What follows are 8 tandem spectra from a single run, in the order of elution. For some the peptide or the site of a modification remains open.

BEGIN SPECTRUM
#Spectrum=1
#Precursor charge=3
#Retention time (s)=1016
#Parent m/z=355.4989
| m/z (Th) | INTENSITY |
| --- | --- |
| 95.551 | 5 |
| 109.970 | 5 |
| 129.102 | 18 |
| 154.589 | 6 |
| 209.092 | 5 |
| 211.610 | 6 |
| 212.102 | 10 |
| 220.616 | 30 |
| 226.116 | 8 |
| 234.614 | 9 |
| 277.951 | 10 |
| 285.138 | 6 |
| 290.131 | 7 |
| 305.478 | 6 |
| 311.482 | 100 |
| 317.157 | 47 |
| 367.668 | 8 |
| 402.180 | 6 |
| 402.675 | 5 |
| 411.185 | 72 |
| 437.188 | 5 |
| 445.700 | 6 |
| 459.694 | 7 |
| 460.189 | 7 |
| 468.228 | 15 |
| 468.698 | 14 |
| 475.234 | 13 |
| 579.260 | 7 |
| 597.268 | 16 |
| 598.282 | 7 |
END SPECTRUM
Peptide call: DKSHEC[Propionamide]FK (0.75)
Precursor neutral mass: 1063.475 Da
Matched peaks: 129.102 (y1-H2O); 226.116 (b2-H2O); 234.614 (b4²⁺); 290.131 (b5-H2O²⁺); 317.157 (y7³⁺); 367.668 (y5²⁺); 402.180 (y6-H2O²⁺); 402.675 (y6-NH3²⁺); 411.185 (y6²⁺); 459.694 (b7²⁺); 468.228 (b4); 475.234 (y7²⁺); 579.260 (b5-H2O); 597.268 (b5)

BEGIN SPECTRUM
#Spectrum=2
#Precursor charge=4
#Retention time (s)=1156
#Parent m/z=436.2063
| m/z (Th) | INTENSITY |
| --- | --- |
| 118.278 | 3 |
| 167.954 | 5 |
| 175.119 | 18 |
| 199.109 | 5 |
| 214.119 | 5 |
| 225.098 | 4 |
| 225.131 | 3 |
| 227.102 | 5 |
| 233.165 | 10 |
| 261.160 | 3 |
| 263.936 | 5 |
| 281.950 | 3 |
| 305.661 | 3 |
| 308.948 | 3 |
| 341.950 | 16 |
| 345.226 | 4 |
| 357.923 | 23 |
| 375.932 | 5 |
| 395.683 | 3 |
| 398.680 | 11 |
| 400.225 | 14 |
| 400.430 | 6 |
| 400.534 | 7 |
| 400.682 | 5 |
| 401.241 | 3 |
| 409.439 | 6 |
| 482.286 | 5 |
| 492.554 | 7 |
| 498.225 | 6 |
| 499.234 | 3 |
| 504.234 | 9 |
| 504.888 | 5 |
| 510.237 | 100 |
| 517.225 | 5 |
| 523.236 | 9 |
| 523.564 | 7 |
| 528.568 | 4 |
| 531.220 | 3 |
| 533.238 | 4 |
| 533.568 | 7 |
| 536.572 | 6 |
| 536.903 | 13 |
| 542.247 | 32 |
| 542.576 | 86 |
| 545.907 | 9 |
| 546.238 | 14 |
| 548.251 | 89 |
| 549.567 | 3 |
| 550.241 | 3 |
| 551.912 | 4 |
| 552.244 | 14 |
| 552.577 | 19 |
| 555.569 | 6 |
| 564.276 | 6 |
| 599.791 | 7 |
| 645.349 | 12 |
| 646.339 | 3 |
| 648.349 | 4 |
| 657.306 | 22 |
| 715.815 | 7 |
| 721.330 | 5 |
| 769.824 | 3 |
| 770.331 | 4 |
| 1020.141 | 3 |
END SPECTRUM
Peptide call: unidentified
Precursor neutral mass: 1740.796 Da

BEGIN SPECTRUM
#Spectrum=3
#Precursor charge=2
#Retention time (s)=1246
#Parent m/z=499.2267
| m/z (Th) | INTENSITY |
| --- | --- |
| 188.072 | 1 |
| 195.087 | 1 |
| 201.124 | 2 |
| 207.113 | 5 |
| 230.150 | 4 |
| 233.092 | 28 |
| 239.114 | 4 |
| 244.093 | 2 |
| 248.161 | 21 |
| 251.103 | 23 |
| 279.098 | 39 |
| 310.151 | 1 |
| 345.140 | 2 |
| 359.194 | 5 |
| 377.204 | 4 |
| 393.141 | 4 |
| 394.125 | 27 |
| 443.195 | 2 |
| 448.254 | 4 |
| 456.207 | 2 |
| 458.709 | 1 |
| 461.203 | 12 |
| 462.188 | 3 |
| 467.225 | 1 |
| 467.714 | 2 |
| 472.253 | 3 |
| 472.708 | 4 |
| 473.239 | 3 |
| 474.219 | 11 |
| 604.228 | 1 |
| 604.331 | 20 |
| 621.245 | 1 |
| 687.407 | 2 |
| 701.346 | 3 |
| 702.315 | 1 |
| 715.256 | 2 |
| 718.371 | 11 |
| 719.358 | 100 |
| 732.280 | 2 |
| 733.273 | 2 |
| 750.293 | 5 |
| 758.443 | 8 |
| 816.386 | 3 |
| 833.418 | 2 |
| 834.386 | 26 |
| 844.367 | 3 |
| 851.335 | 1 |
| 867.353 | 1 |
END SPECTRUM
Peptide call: YDN[Deamidated]INETK (0.99)
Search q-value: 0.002; Protein: Serine-repeat antigen protein 6 (SERA6, Q9TY96); Position in protein: 970-977; Precursor neutral mass: 996.439 Da
Matched peaks: 230.150 (y2-H2O); 244.093 (NE internal); 248.161 (y2); 251.103 (a2); 279.098 (b2); 345.140 (NET internal); 359.194 (y3-H2O); 377.204 (y3); 394.125 (b3); 473.239 (y4-H2O); 474.219 (y4-NH3); 604.228 (b5-NH3); 604.331 (y5); 701.346 (y6-H2O); 719.358 (y6); 732.280 (b6-H2O); 733.273 (b6-NH3); 750.293 (b6); 834.386 (y7); 851.335 (b7)

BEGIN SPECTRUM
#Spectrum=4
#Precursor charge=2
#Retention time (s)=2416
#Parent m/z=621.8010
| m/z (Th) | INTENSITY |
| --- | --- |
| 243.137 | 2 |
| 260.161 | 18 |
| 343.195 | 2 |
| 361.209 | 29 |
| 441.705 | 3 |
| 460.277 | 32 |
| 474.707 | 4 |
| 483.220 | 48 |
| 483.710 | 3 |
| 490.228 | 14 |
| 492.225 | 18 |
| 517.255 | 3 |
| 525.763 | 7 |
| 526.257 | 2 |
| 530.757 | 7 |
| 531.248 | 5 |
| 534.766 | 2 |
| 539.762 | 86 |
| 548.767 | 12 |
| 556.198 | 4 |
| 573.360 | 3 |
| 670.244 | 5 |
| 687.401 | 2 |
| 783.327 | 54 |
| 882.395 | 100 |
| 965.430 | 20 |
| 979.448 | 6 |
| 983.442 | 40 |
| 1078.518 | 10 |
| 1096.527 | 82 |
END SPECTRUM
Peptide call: SHSDENIVTLQ (0.99)
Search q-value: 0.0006; Protein: Serine-repeat antigen protein 6 (SERA6, Q9TY96); Position in protein: 456-466; Precursor neutral mass: 1241.587 Da; Peptide ends: one end was not made by the enzyme
Matched peaks: 243.137 (y2-NH3); 260.161 (y2); 343.195 (y3-H2O); 361.209 (y3); 441.705 (b8²⁺); 460.277 (y4); 483.220 (b9-H2O²⁺); 483.710 (b9-NH3²⁺); 492.225 (b9²⁺); 539.762 (b10-H2O²⁺); 548.767 (b10²⁺); 556.198 (b5); 573.360 (y5); 670.244 (b6); 687.401 (y6); 783.327 (b7); 882.395 (b8); 965.430 (b9-H2O); 983.442 (b9); 1078.518 (b10-H2O); 1096.527 (b10)

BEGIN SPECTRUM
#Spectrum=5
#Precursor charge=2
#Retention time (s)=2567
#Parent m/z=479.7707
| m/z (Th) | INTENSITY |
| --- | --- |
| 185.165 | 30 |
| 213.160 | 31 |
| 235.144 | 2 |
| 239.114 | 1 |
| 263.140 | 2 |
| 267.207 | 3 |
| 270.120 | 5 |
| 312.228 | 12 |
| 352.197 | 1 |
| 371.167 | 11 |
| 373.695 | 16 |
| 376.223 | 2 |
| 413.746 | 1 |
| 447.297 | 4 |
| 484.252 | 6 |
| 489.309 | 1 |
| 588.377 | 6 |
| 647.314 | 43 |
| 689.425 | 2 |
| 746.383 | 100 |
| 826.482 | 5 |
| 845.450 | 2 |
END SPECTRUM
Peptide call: LVVYITHN (0.99)
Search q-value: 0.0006; Protein: Serine-repeat antigen protein 6 (SERA6, Q9TY96); Position in protein: 245-252; Precursor neutral mass: 957.527 Da; Peptide ends: one end was not made by the enzyme
Matched peaks: 185.165 (a2); 213.160 (b2); 235.144 (VY-CO internal); 239.114 (TH internal); 263.140 (VY internal); 270.120 (y2); 312.228 (b3); 352.197 (ITH internal); 371.167 (y3); 373.695 (y6²⁺); 376.223 (VYI internal); 413.746 (b7²⁺); 484.252 (y4); 588.377 (b5); 647.314 (y5); 689.425 (b6); 746.383 (y6); 826.482 (b7); 845.450 (y7)

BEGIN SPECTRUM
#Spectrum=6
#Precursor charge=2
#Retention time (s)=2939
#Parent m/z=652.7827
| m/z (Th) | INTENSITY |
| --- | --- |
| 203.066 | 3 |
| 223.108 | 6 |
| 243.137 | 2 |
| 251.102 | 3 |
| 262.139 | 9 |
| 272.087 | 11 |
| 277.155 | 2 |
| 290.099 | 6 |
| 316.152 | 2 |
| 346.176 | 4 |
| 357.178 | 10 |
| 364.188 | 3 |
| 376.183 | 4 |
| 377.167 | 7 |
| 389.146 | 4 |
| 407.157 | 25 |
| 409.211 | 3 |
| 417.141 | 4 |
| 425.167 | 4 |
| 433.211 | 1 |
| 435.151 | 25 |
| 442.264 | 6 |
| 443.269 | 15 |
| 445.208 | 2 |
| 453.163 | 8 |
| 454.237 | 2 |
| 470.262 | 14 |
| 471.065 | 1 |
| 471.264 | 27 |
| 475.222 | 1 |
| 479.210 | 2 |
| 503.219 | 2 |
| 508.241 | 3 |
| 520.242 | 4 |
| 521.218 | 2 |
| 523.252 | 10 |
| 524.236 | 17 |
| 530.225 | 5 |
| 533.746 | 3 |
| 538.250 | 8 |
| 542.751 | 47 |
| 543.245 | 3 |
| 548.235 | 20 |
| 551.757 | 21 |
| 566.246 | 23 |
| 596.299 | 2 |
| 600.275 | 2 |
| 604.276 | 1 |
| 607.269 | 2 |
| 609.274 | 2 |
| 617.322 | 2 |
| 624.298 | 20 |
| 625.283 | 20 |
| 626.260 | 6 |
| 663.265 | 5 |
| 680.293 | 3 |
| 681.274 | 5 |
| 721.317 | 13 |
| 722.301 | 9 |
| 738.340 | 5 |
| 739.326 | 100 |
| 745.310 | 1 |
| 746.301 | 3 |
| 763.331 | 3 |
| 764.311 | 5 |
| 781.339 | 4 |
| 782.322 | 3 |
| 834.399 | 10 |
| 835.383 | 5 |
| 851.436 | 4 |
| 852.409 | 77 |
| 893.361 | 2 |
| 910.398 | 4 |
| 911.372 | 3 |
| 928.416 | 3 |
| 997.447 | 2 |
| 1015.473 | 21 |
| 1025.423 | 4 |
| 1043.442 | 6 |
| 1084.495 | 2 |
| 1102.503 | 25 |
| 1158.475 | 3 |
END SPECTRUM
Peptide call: SDSYLNTFN[Deamidated]DK (0.95)
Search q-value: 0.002; Protein: Serine-repeat antigen protein 6 (SERA6, Q9TY96); Position in protein: 503-513; Precursor neutral mass: 1303.551 Da
Matched peaks: 203.066 (b2); 223.108 (SY-CO internal); 251.102 (SY internal); 262.139 (y2); 272.087 (b3-H2O); 277.155 (YL internal); 290.099 (b3); 346.176 (SYL-H2O internal); 364.188 (SYL internal); 377.167 (y3); 425.167 (a4); 435.151 (b4-H2O); 453.163 (b4); 508.241 (y8²⁺); 524.236 (y4); 538.250 (a5); 542.751 (y9-H2O²⁺); 543.245 (y9-NH3²⁺); 548.235 (b5-H2O); 551.757 (y9²⁺); 566.246 (b5); 607.269 (y5-H2O); 609.274 (y10²⁺); 625.283 (y5); 663.265 (b6-NH3); 680.293 (b6); 721.317 (y6-H2O); 722.301 (y6-NH3); 739.326 (y6); 763.331 (b7-H2O); 764.311 (b7-NH3); 781.339 (b7); 834.399 (y7-H2O); 835.383 (y7-NH3); 852.409 (y7); 910.398 (b8-H2O); 911.372 (b8-NH3); 928.416 (b8); 1015.473 (y8); 1025.423 (b9-H2O); 1043.442 (b9); 1084.495 (y9-H2O); 1102.503 (y9)

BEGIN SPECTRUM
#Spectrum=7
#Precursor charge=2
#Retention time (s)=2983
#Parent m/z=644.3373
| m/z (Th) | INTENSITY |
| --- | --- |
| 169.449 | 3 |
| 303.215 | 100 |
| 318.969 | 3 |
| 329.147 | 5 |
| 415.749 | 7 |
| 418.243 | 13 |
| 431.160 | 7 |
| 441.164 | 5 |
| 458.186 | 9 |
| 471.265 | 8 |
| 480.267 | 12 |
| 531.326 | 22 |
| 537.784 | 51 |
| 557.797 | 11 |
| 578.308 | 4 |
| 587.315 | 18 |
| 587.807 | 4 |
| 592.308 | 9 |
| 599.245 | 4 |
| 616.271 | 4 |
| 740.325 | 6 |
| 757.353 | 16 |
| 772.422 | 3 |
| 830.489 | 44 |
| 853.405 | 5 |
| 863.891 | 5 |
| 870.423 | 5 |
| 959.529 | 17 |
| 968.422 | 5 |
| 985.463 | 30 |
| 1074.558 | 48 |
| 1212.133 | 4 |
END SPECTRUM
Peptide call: NVDEWILN[Deamidated]KR (0.99)
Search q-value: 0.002; Protein: Serine-repeat antigen protein 6 (SERA6, Q9TY96); Position in protein: 478-487; Precursor neutral mass: 1286.660 Da
Matched peaks: 303.215 (y2); 329.147 (b3); 415.749 (y6²⁺); 418.243 (y3); 441.164 (b4-NH3); 458.186 (b4); 471.265 (y7-H2O²⁺); 480.267 (y7²⁺); 531.326 (y4); 537.784 (y8²⁺); 578.308 (y9-H2O²⁺); 587.315 (y9²⁺); 740.325 (b6-NH3); 757.353 (b6); 830.489 (y6); 853.405 (b7-NH3); 959.529 (y7); 985.463 (b8); 1074.558 (y8)

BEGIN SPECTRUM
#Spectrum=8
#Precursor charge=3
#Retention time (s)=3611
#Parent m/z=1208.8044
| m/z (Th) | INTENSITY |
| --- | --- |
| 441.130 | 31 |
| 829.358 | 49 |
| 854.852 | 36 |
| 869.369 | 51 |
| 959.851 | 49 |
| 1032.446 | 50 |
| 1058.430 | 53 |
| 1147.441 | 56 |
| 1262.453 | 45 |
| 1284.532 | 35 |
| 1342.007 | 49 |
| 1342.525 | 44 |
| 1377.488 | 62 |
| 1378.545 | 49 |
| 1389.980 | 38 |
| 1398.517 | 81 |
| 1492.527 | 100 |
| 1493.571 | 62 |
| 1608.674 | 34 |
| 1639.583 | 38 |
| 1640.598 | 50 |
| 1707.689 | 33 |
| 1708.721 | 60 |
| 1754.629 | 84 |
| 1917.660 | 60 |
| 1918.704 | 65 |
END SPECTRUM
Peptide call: KDDENNINN[Deamidated]GDTNYVYDFDDDDYDNNSYEK (0.80); else KDDENNIN[Deamidated]NGDTNYVYDFDDDDYDNNSYEK (0.05)
Protein: Serine-repeat antigen protein 6 (SERA6, Q9TY96); Position in protein: 549-578; Precursor neutral mass: 3623.391 Da
Matched peaks (top candidate): 829.358 (b7); 869.369 (y7); 1032.446 (y8); 1058.430 (b9); 1147.441 (y9); 1262.453 (y10); 1377.488 (y11); 1378.545 (b23²⁺); 1389.980 (y23-NH3²⁺); 1398.517 (y23²⁺); 1492.527 (y12); 1639.583 (y13); 1640.598 (y13 isotope); 1707.689 (b15); 1754.629 (y14); 1917.660 (y15)

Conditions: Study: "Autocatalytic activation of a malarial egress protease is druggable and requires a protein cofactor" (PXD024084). Sample organism: Plasmodium falciparum 3D7. Schizont lysates were immunoprecipitated with anti-HA magnetic beads, separated by SDS-PAGE, and Coomassie bands were excised and digested in-gel with trypsin. Nano-LC on a C18 EasySpray column, DDA on an Orbitrap Fusion Lumos. Recorded for this sample: material: schizonts (in human erythrocytes); extract: anti-HA immunoprecipitate, SDS-PAGE gel band; fraction: gel band A. Protease used: trypsin. The peptide ions were fragmented by CID; the mass spectrometer was Orbitrap Fusion Lumos.